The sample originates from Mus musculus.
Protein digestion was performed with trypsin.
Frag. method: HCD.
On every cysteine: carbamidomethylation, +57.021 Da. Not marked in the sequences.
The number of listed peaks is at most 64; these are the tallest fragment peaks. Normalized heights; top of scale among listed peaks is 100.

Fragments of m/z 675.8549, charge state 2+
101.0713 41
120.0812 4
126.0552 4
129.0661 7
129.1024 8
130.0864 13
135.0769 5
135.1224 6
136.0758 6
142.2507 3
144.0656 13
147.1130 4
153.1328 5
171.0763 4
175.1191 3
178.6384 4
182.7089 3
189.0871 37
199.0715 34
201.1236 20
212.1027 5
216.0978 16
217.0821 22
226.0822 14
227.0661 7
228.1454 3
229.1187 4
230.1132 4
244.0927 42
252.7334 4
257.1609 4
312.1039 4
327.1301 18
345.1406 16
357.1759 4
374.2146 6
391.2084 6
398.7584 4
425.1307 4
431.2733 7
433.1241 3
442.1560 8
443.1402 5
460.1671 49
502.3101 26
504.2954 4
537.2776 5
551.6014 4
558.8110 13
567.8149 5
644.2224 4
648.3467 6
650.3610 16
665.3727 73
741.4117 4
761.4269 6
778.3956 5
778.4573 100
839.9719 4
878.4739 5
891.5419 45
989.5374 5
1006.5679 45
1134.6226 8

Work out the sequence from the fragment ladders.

The uncharged mass of the precursor at m/z 675.8549 (2+) is 1349.695 Da.

Here is the y series, read from the C-terminus and starting from water plus a proton (19.018):
y1 147.1130: +128.0952 = K
y3 431.2733: +284.1603 = maybe Q + R; order not shown
y4 502.3101: +71.0368 = A
y5 665.3727: +163.0626 = Y
y6 778.4573: +113.0846 = L/I
y7 891.5419: +113.0846 = L/I
y8 1006.5679: +115.0260 = D
y9 1134.6226: +128.0547 = Q
Beyond the last y ion, up to the whole peptide (MH+): 216.08 = maybe D + T, or E + S; order not shown

b series | from N-terminus | start H+ (1.007):
b2 217.0821: +216.0748 = maybe D + T, or E + S; order not shown
b3 345.1406: +128.0585 = Q
b4 460.1671: +115.0265 = D

Result: <216.0748>QDLLYA<284.1603>K, incomplete where a mass is shown. Mass does not tell L from I, so L stands for either.

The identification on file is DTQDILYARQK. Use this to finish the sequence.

Gap 216.0748 -> DT (216.075)
Gap 284.1603 -> RQ (284.160)
The whole peptide comes to 1349.694 Da, against 1349.695 measured.

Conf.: 0.99
Identified fragments:
  778.46 y6
  665.37 y5
  460.17 b4
  1006.57 y8
  891.54 y7
  244.09 int QD
  101.07 imm Q
  189.09 a2
  199.07 b2-H2O
  502.31 y4
  217.08 b2
  201.12 int DI-CO
  327.13 b3-H2O
  345.14 b3
  216.10 int QD-CO
  130.09 y1-NH3
  558.81 y9-H2O++
  129.10 y1-H2O
  1134.62 y9
  442.16 b4-H2O
  431.27 y3
  648.35 y5-NH3
  136.08 imm Y
  391.21 int YAR
  761.43 y6-NH3
  212.10 int TQ-H2O
  989.54 y8-NH3
  567.81 y9++
  443.14 b4-NH3
  504.30 int LYAR
  229.12 int DI
  230.11 int TQ
  357.18 int QDI
  147.11 y1
  257.16 y2-H2O
  228.15 int AR